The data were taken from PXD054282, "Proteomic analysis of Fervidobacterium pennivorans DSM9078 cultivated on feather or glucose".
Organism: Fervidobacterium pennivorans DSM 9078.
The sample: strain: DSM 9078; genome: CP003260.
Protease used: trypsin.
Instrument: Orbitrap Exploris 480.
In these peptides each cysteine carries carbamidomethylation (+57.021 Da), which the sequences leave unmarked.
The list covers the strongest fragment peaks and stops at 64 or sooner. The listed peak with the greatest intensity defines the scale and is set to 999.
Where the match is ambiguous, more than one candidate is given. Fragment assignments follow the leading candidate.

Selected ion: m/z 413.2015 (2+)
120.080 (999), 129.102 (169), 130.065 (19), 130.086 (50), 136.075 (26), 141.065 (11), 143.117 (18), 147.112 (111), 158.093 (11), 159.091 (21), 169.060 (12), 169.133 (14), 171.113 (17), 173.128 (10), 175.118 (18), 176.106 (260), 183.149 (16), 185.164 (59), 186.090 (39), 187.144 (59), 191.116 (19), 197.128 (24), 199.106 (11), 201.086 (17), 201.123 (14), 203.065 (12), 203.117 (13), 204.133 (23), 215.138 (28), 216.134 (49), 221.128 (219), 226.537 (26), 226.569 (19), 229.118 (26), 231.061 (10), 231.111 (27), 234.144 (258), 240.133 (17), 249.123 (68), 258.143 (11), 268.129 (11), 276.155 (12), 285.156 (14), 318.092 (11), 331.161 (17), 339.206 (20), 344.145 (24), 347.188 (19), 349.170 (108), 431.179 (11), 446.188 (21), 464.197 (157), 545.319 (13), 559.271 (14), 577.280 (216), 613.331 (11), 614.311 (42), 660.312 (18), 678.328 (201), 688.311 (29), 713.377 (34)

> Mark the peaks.
147.112 y1, 234.144 y2, 349.170 y3, 464.197 y4, 577.280 y5, 678.328 y6, 249.123 b2, 129.102 y1-18, 130.086 y1-17, 216.134 y2-18, 331.161 y3-18, 446.188 y4-18, 559.271 y5-18, 660.312 y6-18, 231.111 b2-18, 221.128 a2, 187.144 internal-TI-28, 197.128 internal-TI-18, 201.123 internal-ID-28, 203.065 internal-DS, 215.138 internal-TI, 229.118 internal-ID, 231.061 internal-DD, 318.092 internal-DDS, 344.145 internal-IDD, 431.179 internal-IDDS, 120.080 Imm-F

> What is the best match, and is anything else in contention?
FTIDDSK (99%)

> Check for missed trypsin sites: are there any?
No site was missed.

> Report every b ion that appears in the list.
b2.

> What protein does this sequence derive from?
Transcriptional regulator with HTH domain and aminotransferase domain (Ferpe_0343, H9UAE1), residues 368 to 374.

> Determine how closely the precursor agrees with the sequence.
Calc. m/z 413.2031, error -3.8 ppm.